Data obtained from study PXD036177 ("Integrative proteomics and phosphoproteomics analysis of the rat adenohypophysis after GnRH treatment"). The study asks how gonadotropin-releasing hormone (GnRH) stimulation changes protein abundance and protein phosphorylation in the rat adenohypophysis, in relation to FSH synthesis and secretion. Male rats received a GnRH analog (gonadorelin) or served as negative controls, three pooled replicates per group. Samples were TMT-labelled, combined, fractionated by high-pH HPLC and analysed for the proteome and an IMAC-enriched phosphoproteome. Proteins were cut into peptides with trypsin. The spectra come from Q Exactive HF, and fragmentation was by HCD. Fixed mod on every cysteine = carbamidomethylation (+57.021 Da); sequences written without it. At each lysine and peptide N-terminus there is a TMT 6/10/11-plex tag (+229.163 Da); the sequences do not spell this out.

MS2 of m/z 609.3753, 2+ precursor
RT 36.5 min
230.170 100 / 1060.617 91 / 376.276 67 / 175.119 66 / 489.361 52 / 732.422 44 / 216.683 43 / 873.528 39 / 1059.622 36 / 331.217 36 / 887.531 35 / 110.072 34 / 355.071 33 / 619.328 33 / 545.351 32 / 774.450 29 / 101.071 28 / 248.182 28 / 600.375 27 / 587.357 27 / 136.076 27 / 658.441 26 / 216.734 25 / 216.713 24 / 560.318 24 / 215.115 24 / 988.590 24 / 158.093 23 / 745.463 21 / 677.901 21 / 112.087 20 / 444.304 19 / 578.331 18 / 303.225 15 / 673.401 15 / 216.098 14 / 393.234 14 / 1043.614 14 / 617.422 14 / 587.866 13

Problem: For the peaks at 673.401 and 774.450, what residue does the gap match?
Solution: The match is threonine (T): gap 101.049, residue mass 101.048.

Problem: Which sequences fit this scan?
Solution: TLTLSQIGR
Confidence in the match: firm, 99%
Other possibilities: none in contention

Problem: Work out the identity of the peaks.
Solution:
- 175.119: y1
- 560.318: y5
- 673.401: y6
- 774.450: y7
- 887.531: y8
- 331.217: b1
- 444.304: b2
- 545.351: b3
- 658.441: b4
- 745.463: b5
- 873.528: b6
- 158.093: y1-NH3
- 215.115: y2-NH3
- 303.225: a1
- 600.375: prec-H2O++
- 101.071: imm Q
- 112.087: imm R-NH3
- 230.170: tag ion

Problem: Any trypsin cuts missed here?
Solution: No missed sites.

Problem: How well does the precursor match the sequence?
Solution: The computed m/z is 609.3744; the error is therefore +1.5 ppm.

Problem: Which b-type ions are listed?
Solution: b1, b2, b3, b4, b5 and b6.